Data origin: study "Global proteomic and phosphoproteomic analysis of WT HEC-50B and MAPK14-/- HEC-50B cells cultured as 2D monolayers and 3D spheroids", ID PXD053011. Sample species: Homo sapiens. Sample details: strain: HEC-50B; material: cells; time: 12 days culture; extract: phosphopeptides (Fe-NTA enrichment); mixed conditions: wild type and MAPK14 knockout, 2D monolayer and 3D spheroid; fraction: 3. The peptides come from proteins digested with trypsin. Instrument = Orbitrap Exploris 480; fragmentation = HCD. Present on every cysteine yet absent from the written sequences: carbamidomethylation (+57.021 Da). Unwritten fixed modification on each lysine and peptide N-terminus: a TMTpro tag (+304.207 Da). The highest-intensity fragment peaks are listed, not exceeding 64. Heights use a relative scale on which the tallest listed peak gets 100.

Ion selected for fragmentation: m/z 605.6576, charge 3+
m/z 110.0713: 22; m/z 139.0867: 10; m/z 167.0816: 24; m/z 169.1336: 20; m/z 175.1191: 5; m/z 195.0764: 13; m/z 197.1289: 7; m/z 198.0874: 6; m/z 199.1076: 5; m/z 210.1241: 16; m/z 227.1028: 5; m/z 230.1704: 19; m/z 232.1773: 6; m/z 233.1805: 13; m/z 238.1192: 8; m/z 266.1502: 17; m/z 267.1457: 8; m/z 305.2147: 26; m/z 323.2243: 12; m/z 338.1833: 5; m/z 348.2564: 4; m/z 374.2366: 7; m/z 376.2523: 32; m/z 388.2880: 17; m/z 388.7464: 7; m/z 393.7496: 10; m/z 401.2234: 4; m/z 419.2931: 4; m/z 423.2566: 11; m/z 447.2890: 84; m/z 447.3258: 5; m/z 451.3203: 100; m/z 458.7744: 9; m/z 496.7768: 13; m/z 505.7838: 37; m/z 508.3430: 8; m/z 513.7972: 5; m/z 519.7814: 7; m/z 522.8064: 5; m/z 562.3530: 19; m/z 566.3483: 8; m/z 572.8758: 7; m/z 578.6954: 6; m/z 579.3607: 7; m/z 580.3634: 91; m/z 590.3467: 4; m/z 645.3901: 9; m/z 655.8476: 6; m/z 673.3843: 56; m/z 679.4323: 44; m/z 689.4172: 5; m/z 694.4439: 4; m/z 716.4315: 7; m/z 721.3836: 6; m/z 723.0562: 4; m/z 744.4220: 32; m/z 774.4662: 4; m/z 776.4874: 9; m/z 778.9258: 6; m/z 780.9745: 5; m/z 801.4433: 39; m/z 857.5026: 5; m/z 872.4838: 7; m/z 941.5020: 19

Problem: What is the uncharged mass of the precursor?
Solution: Using (m/z − 1.00728) × 3, the mass is 1813.951 Da.

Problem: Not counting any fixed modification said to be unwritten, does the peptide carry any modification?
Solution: Yes, report phosphorylation on S8.

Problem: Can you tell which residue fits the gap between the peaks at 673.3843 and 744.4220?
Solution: The peaks are 71.0377 apart, matching alanine (A) with residue mass 71.0371.

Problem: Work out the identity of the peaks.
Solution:
| m/z | ion |
|---|---|
| 451.3203 | y1 |
| 580.3634 | y2 |
| 447.2890 | b2 |
| 673.3843 | b4 |
| 679.4323 | y3 |
| 801.4433 | b6 |
| 744.4220 | b5 |
| 376.2523 | b1 |
| 305.2147 | tag ion |
| 169.1336 | internal-PV-CO |
| 941.5020 | b8-H3PO4 |
| 562.3530 | y2-H2O |
| 423.2566 | y5-H3PO4++ |
| 776.4874 | y4 |
| 458.7744 | y6-H3PO4++ |
| 645.3901 | a4 |
| 388.7464 | y4++ |
| 197.1289 | internal-PV |
| 872.4838 | b7 |
| 716.4315 | a5 |
| 227.1028 | internal-PE |
| 199.1076 | internal-PE-CO |
| 522.8064 | y8-H3PO4++ |
| 348.2564 | a1 |
| 419.2931 | a2 |

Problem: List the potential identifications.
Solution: AAPEAGAS(+79.97)PVEK
Certainty: 0.99
Competing matches: nothing close

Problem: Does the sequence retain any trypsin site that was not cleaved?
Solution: No missed cleavages.

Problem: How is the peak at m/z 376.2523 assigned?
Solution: m/z: 376.2523 | Ion: b1 | Description: the first residue (A), charge 1+